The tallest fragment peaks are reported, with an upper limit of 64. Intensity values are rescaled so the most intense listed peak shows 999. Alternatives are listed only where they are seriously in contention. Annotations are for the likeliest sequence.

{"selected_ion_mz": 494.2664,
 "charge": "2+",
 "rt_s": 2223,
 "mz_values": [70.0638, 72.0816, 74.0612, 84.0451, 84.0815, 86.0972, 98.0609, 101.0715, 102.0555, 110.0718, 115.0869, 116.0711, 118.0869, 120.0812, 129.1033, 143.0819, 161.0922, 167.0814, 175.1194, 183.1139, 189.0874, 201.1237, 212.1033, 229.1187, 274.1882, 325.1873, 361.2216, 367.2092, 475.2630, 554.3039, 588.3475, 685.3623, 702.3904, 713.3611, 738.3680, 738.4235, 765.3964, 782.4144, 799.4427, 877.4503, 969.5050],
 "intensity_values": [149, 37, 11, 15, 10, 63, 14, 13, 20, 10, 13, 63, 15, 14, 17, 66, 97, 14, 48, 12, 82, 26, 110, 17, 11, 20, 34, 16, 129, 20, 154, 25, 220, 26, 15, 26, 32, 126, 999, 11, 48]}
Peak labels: 175.1194: y1 +R, 274.1882: y2 +V, 361.2216: y3 +S, 475.2630: y4 +N, 588.3475: y5 +I, 702.3904: y6 +N, 799.4427: y7 +P, 189.0874: b2 +ST, 685.3623: y6-NH3, 782.4144: y7-NH3, 161.0922: a2, 212.1033: int(PN), 325.1873: int(PNI), 70.0638: imm P, 72.0816: imm V, 74.0612: imm T, 86.0972: imm L/I
Assignment: STPNINSVR
Confidence: 99%
Chemical formula: C40H70N14O15
Theoretical neutral mass: 986.5145 Da
Mass error: +3.8 ppm
Cleavages seen: 7 of 8
Protein's organism: Homo sapiens
Residues whose order the peaks leave open: S1-T2

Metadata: The sample under study is from Homo sapiens. Sample conditions: extract: MHC class I immunoprecipitated peptides. Proteolytic digestion was not part of the sample preparation. MS instrument: orbitrap.